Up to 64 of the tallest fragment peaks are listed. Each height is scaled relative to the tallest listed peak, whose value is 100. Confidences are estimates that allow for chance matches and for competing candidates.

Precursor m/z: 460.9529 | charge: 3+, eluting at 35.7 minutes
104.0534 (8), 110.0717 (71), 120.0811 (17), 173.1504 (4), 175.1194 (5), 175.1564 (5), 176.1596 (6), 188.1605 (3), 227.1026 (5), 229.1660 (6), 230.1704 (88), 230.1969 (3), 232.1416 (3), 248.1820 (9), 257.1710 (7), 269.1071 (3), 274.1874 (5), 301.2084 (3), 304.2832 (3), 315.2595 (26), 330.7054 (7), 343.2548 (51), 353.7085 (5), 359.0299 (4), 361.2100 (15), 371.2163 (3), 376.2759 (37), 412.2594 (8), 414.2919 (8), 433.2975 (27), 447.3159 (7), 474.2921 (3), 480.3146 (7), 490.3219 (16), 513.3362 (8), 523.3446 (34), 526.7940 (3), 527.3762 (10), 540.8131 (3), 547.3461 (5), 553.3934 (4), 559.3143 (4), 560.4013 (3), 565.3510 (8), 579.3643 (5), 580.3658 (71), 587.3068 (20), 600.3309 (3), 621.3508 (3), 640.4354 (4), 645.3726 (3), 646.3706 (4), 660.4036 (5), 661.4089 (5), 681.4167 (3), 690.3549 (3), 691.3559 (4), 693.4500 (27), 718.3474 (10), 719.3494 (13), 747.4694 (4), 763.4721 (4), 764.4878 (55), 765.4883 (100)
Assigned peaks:
376.28  y(1)
513.34  y(2)
257.17  y(2)++
371.22  y(4)++
343.25  b(1)
553.39  b(3)
315.26  a(1)
104.05  imm. M
110.07  imm. H
230.17  intact tag
Plausible peptides:
1. [+229.1629]-IPLSPMHK[+229.1629] - probable, 95%
Modified residues: a TMT 6/10/11-plex tag on the N-terminus and a TMT 6/10/11-plex tag on K8; Chemical formula: C58[13C]8H111N13[15N]2O14S; Mass error: +0.3 ppm; Matched intensity: 34%; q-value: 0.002; Source protein: Ectonucleotide pyrophosphatase/phosphodiesterase family member 1 (Enpp1, Q924C3); Organism: Rattus norvegicus; Precursor neutral mass: 1379.837 Da; Stretches of unproven order: P2-L3, P5-M6

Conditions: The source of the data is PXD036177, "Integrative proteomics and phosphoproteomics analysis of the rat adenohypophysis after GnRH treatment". Material from Rattus norvegicus was analysed. Conditions of this sample: material: adenohypophysis; multiplexed conditions: negative control and GnRH (gonadorelin) treated. The proteins had been digested by trypsin. The instrument was Q Exactive HF, and the fragmentation method was HCD.